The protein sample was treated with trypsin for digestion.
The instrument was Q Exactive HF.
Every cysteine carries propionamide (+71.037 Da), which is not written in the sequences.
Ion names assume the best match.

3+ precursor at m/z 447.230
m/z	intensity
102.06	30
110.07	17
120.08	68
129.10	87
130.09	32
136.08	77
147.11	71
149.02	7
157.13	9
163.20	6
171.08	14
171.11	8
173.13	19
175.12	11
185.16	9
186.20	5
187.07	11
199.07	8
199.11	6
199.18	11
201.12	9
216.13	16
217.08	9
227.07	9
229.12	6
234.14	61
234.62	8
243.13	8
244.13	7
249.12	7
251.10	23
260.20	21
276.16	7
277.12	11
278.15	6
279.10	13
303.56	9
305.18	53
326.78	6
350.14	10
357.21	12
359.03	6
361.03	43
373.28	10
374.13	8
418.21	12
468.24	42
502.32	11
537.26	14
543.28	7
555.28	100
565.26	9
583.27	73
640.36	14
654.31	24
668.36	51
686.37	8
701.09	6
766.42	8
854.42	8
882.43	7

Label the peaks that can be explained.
{"a1": 102.06, "y1-H2O": 129.10, "y1-NH3": 130.09, "Y immonium": 136.08, "y1": 147.11, "internal SI-CO": 173.13, "internal AD": 187.07, "b2-H2O": 199.07, "internal SI": 201.12, "y2-H2O": 216.13, "b2": 217.08, "internal DL": 229.12, "y2": 234.14, "y4++": 234.62, "internal KD": 244.13, "internal DY-CO": 251.10, "b5-H2O++": 278.15, "internal DY": 279.10, "y3": 305.18, "internal ADY": 350.14, "internal IKD": 357.21, "y4": 468.24, "b5-H2O": 555.28, "y5-H2O": 565.26, "y5": 583.27, "y6": 654.31, "b6-H2O": 668.36, "b6": 686.37, "b8-H2O": 854.42, "y8": 882.43}

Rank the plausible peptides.
1. ESIKDLADYASK - 0.99

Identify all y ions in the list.
y1, y2, y3, y4, y5, y6 and y8.